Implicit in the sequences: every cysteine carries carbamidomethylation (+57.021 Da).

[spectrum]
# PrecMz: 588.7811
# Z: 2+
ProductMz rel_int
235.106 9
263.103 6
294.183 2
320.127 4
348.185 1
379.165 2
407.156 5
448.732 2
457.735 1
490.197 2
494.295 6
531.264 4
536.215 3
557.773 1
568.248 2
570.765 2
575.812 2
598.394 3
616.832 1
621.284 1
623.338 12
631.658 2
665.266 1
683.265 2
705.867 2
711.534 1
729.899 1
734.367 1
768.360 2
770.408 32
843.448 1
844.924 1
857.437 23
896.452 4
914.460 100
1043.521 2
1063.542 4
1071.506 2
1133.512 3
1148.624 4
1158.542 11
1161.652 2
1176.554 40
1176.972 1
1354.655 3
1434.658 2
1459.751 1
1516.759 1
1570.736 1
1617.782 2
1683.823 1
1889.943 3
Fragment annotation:
- 294.183: y2 +FK
- 494.295: y3 +K[Lactyl]
- 623.338: y4 +E
- 770.408: y5 +F
- 857.437: y6 +S
- 914.460: y7 +G
- 457.735: y7++
- 531.264: y8++ +F
- 263.103: b2 +DF
- 320.127: b3 +G
- 407.156: b4 +S
- 683.265: b6 +FE
- 896.452: y7-H2O
- 448.732: y7-H2O++
- 1043.521: y8-H2O
- 536.215: b5-H2O
- 235.106: a2
- 1176.554: p
Rank 1: DFGSFEK[Lactyl]FK (90%)
Mods: lactylation on K7 | Calculated mass: 1175.5499 Da | Precursor error: -1.9 ppm | Explained intensity: 79% | Backbone bonds with an ion: 7 of 8 | Species: Mus musculus | Precursor neutral mass: 1175.548 Da | Order not fixed by the main ion series: F8-K9

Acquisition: Species sampled: Mus musculus. Sample conditions: material: kidney. Protease: trypsin. Acquired on timsTOF Pro. Where isotope peaks gave a fragment's charge, it was converted to its singly charged m/z.